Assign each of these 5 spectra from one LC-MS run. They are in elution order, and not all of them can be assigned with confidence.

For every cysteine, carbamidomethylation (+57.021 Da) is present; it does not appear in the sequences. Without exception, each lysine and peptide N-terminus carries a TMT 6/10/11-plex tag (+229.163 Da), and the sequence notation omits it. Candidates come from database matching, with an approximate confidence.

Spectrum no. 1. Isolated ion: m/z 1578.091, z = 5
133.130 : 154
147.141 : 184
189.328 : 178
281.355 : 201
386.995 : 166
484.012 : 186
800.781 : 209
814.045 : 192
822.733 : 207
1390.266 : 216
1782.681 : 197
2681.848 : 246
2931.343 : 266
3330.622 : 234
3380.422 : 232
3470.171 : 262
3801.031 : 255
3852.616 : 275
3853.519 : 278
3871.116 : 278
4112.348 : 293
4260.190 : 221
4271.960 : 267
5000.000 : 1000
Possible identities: no confident match
Measured neutral mass: 7885.419 Da

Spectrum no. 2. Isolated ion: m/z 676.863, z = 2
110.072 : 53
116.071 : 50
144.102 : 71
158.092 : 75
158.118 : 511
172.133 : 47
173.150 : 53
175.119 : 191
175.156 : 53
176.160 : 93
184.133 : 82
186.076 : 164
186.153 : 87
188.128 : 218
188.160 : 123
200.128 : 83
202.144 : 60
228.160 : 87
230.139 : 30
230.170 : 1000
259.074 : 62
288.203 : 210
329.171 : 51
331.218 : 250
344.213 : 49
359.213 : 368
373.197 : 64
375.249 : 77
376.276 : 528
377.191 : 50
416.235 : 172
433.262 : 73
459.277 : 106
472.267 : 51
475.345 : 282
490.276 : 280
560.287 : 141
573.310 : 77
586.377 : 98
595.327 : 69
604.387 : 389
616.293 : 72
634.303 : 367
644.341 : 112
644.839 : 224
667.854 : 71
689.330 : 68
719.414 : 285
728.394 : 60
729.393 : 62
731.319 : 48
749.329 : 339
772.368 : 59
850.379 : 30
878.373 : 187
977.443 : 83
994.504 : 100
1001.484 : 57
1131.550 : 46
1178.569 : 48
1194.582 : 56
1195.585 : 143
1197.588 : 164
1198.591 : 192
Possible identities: {"EEM[+15.9949]NEVK": "very weak, 30%"}
Measured neutral mass: 1351.711 Da
Annotation: 230.170 = cleaved tag | 331.218 = a1 | 359.213 = b1 | 376.276 = y1 | 475.345 = y2 | 586.377 = y3-H2O | 604.387 = y3 | 667.854 = precursor-H2O++ | 731.319 = b4-H2O | 749.329 = b4 | 850.379 = a5 | 878.373 = b5 | 977.443 = b6 | 994.504 = y6

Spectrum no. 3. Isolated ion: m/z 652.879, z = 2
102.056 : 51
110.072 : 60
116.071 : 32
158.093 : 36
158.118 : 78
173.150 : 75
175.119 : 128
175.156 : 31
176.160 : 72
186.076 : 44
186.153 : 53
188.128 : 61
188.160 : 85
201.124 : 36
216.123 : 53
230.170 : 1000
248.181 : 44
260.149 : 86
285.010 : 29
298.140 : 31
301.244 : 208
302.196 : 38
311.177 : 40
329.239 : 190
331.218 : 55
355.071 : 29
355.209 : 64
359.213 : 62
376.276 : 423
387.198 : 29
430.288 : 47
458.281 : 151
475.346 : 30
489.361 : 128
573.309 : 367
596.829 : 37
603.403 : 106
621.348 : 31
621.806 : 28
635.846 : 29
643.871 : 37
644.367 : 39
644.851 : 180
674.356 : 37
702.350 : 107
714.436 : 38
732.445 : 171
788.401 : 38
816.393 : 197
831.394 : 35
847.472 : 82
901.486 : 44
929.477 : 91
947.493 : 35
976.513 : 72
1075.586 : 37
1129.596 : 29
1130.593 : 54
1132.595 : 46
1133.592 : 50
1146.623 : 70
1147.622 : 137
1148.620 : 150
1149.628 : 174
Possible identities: {"EVDENLK": "moderate, 70%"}
Measured neutral mass: 1303.743 Da
Annotation: 102.056 = Imm-E | 230.170 = cleaved tag | 331.218 = a1 | 359.213 = b1 | 376.276 = y1 | 430.288 = a2 | 458.281 = b2 | 489.361 = y2 | 573.309 = b3 | 603.403 = y3 | 643.871 = precursor-H2O++ | 644.367 = precursor-NH3++ | 674.356 = a4 | 702.350 = b4 | 714.436 = y4-H2O | 732.445 = y4 | 788.401 = a5 | 816.393 = b5 | 847.472 = y5 | 901.486 = a6 | 929.477 = b6

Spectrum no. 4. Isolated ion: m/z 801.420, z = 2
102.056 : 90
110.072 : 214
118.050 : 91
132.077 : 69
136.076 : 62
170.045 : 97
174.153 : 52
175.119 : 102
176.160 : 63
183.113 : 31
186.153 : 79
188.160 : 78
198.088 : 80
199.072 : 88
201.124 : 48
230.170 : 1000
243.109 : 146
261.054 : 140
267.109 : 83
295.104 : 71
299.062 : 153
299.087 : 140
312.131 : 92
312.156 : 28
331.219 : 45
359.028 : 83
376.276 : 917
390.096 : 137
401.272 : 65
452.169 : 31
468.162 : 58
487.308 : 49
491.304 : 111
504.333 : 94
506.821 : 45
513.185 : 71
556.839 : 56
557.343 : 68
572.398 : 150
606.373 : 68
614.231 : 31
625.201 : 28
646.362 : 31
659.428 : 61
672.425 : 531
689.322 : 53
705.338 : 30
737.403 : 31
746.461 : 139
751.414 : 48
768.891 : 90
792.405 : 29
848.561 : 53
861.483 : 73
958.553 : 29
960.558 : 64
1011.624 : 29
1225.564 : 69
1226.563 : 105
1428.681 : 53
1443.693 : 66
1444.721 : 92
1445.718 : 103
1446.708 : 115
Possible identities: unknown
Measured neutral mass: 1600.825 Da

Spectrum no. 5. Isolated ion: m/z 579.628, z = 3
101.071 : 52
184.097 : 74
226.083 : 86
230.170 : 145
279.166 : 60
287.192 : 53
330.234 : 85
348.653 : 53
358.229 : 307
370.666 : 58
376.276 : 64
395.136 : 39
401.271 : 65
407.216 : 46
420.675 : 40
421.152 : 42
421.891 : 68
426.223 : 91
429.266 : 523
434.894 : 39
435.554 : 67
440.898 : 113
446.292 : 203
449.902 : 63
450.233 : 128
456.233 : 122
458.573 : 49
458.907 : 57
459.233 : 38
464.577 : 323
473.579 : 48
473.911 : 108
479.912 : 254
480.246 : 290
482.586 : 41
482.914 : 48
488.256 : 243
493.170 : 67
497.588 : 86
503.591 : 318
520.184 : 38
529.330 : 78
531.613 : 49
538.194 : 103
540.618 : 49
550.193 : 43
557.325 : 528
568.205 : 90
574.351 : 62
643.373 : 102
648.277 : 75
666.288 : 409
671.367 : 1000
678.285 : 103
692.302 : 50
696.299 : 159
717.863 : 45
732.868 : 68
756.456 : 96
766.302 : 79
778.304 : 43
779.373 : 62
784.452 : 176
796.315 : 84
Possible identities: not identified
Measured neutral mass: 1735.862 Da

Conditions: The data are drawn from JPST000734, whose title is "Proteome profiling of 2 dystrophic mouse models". The sample is from Mus musculus. Sample details: strain: C57BL/6 background; material: tibialis anterior muscle; health: mixed: healthy and Duchenne muscular dystrophy models; time: 16 weeks of age; multiplexed genotypes: wild type, mdx, mdx52 (3 mice each); fraction: IEF fraction 26. Proteins were subjected to digestion with trypsin. Recorded with HCD fragmentation (instrument: Q Exactive).